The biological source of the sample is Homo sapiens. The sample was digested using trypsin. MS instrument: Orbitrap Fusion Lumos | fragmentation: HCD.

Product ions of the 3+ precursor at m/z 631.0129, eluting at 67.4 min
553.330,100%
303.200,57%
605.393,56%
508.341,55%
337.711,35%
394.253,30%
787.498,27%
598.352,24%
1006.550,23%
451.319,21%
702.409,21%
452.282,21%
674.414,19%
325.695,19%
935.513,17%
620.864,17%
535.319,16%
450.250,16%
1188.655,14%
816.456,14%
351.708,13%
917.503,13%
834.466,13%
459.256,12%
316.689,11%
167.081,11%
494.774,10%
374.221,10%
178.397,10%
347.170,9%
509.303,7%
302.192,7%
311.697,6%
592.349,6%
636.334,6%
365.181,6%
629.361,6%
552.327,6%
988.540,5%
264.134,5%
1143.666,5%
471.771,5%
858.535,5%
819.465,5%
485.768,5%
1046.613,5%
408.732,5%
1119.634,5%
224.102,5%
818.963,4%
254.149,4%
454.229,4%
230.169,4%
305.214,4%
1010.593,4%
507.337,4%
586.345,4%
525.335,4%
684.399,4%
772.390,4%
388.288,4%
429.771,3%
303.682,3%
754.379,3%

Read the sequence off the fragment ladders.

With a charge of 3+, the precursor at m/z 631.0129 amounts to 1890.017 Da as a neutral molecule.

y ions, from the C-terminus, starting at water plus a proton (19.018):
y1 451.319: +432.301 = K(+304.21)
y2 508.341: +57.022 = G
y3 605.393: +97.052 = P
y4 772.390: +166.997 = S(+79.97)
Remainder from the last y ion to MH+: 1118.63 = a gap (residues unknown)

b series from the N-terminal end, starting value H+ (1.007):
b1 452.282: +451.275 = F with the terminal +304.21
b2 553.330: +101.048 = T
b 834.466: +281.136 = a gap (residues unknown)
b 935.513: +101.047 = T
b 1006.550: +71.037 = A
b 1119.634: +113.084 = L/I

These steps get as far as [TMTpro]-FT(281.136 Da)TALS[Phospho]PGK[TMTpro], leaving the gaps open. Read L as L or I.

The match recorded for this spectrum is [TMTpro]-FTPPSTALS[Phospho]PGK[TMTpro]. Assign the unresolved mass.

The gap of 281.136 is PPS, calculated 281.138.
The whole peptide comes to 1890.015 Da, against 1890.017 measured.

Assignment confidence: 99%
Annotated peaks: 303.20 (y3++), 305.21 (whole tag), 337.71 (y4-H3PO4++), 394.25 (y5-H3PO4++), 429.77 (y6-H3PO4++), 451.32 (y1), 452.28 (b1), 454.23 (internal PPSTA), 508.34 (y2), 525.34 (a2), 535.32 (b2-H2O), 553.33 (b2), 598.35 (p-H3PO4+++), 605.39 (y3), 620.86 (y10-H3PO4++), 674.41 (y4-H3PO4), 754.38 (y4-H2O), 772.39 (y4), 787.50 (y5-H3PO4), 816.46 (b5-H2O), 834.47 (b5), 858.54 (y6-H3PO4), 917.50 (b6-H2O), 935.51 (b6), 988.54 (b7-H2O), 1006.55 (b7), 1046.61 (y8-H3PO4), 1119.63 (b8), 1143.67 (y9-H3PO4), 1188.66 (b9-H3PO4)